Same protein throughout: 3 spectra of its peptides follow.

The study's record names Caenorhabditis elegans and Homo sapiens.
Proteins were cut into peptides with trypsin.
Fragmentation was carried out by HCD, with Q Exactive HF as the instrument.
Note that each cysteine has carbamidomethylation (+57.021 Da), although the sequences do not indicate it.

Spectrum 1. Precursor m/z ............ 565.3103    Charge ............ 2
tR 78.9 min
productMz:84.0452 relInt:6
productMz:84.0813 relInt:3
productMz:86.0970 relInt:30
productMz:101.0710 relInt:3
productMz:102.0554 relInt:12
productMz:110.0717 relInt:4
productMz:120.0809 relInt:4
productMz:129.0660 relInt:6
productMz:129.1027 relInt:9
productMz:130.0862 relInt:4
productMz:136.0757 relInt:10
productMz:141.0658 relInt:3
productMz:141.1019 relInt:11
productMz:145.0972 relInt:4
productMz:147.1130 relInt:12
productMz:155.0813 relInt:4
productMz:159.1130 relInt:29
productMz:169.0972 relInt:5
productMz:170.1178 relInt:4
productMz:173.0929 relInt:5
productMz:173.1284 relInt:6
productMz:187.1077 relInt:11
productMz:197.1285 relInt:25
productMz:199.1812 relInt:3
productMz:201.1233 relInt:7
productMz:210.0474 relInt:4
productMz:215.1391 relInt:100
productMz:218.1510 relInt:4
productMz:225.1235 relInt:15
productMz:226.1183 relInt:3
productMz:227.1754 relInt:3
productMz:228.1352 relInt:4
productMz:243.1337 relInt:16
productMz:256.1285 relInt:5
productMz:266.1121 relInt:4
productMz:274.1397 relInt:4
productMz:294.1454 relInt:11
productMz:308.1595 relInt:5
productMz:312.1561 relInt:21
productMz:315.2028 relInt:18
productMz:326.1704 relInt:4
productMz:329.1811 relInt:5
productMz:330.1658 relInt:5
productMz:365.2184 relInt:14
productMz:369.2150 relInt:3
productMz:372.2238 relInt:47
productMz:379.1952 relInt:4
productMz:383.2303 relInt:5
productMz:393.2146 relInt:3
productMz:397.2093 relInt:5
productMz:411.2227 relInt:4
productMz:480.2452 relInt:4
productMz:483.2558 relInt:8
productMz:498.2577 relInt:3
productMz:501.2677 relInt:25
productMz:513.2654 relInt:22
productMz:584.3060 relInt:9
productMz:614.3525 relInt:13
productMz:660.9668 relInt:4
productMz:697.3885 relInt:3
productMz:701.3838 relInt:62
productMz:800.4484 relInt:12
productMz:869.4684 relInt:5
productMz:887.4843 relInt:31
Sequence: ELSVSIEGPAK
Match confidence: confident
Alternatives: -
Assignments:
  84.0452 imm(E-H2O)
  84.0813 imm(K-NH3)
  86.0970 imm(L/I)
  102.0554 a(1)
  129.1027 y(1)-H2O
  130.0862 y(1)-NH3
  141.1019 internal PA-CO
  147.1130 y(1)
  155.0813 internal GP
  159.1130 internal SV-CO
  169.0972 internal PA
  187.1077 internal SV
  201.1233 y(2)-NH3
  215.1391 a(2)
  218.1510 y(2)
  225.1235 b(2)-H2O
  226.1183 internal GPA
  243.1337 b(2)
  256.1285 internal SVS-H2O
  274.1397 internal SVS
  312.1561 b(3)-H2O
  315.2028 y(3)
  330.1658 b(3)
  372.2238 y(4)
  397.2093 internal IEGP
  411.2227 b(4)-H2O
  483.2558 y(5)-H2O
  498.2577 b(5)-H2O
  501.2677 y(5)
  614.3525 y(6)
  701.3838 y(7)
  800.4484 y(8)
  869.4684 y(9)-H2O
  887.4843 y(9)

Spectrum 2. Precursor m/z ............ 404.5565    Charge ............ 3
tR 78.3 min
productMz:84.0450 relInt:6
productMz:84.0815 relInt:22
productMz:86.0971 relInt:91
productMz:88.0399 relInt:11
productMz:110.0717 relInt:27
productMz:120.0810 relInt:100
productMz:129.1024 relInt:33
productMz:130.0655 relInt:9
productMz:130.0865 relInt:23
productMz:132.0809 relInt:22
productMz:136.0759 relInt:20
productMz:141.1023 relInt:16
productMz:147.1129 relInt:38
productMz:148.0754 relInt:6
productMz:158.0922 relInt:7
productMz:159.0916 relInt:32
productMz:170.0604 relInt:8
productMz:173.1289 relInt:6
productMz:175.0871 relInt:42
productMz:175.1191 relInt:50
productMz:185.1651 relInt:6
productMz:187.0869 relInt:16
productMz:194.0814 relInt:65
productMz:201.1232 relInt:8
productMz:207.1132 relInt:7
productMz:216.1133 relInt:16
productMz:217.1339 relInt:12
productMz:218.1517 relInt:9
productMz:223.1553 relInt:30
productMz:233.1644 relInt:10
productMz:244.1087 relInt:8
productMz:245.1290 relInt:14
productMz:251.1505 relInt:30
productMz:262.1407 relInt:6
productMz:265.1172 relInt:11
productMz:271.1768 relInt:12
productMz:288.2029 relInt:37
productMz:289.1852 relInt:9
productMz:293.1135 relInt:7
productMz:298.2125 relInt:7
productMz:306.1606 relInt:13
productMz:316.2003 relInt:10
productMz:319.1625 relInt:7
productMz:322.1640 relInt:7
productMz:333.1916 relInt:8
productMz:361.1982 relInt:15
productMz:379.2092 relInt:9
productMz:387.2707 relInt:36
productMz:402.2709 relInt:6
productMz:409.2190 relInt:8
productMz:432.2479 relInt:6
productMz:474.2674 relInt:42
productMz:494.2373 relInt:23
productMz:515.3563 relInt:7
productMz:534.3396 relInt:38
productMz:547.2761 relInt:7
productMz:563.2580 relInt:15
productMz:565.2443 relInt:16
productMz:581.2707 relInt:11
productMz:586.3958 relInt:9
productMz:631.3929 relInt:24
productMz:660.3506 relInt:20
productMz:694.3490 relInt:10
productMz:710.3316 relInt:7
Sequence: HIQDSPFVLR
Match confidence: confident
Alternatives: -
Assignments:
  84.0450 imm(Q-NH3)
  86.0971 imm(L/I)
  88.0399 imm(D)
  110.0717 imm(H)
  120.0810 imm(F)
  158.0922 y(1)-NH3
  175.1191 y(1)
  217.1339 internal PF-CO
  223.1553 a(2)
  245.1290 internal PF
  251.1505 b(2)
  271.1768 y(2)-NH3
  288.2029 y(2)
  316.2003 y(5)++
  361.1982 b(3)-H2O
  379.2092 b(3)
  387.2707 y(3)
  494.2373 b(4)
  534.3396 y(4)
  563.2580 b(5)-H2O
  581.2707 b(5)
  631.3929 y(5)

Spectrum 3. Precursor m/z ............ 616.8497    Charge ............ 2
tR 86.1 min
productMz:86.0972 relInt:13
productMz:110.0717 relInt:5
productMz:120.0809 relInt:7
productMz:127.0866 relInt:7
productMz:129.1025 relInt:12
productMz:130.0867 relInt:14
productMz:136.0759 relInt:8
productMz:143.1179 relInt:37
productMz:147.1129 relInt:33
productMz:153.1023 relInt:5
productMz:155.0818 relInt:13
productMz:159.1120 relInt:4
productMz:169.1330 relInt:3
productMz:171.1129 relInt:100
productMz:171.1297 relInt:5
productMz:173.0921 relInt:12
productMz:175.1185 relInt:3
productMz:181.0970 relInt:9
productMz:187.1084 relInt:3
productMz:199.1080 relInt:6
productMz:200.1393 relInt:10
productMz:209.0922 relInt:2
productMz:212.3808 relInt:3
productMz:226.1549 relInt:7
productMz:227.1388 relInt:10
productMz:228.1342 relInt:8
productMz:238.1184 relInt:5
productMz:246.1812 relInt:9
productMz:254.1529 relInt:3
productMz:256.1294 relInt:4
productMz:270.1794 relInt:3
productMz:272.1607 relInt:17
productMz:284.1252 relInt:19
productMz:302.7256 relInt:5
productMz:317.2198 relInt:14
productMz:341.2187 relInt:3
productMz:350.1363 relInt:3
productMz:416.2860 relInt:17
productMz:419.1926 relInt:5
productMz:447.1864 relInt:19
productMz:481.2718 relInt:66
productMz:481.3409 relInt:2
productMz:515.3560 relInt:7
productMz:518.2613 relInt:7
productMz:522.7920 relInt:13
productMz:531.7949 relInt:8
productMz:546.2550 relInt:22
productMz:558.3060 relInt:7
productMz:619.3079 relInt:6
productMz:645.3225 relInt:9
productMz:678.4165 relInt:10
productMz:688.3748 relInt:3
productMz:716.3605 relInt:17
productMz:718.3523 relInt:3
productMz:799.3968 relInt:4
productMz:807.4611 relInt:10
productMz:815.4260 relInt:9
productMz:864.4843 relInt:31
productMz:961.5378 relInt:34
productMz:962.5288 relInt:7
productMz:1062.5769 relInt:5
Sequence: VATPGEYVVAVK
Match confidence: confident
Alternatives: -
Assignments:
  127.0866 internal PG-CO
  129.1025 y(1)-H2O
  130.0867 y(1)-NH3
  136.0759 imm(Y)
  143.1179 a(2)
  147.1129 y(1)
  153.1023 b(2)-H2O
  155.0818 internal PG
  171.1129 b(2)
  173.0921 internal AT
  181.0970 internal TP-H2O
  199.1080 internal TP
  238.1184 internal TPG-H2O
  246.1812 y(2)
  254.1529 b(3)-H2O
  256.1294 internal TPG
  270.1794 internal VVA
  272.1607 b(3)
  284.1252 internal PGE
  317.2198 y(3)
  350.1363 internal GEY
  416.2860 y(4)
  447.1864 internal PGEY
  481.2718 y(9)++
  515.3560 y(5)
  522.7920 y(10)-H2O++
  531.7949 y(10)++
  546.2550 internal PGEYV
  558.3060 y(11)-H2O++
  645.3225 internal PGEYVV
  678.4165 y(6)
  799.3968 b(8)-H2O
  807.4611 y(7)
  864.4843 y(8)
  961.5378 y(9)
  1062.5769 y(10)

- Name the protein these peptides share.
  Calponin-homology (CH) domain-containing protein (fln-1, U4PBJ9, Caenorhabditis elegans).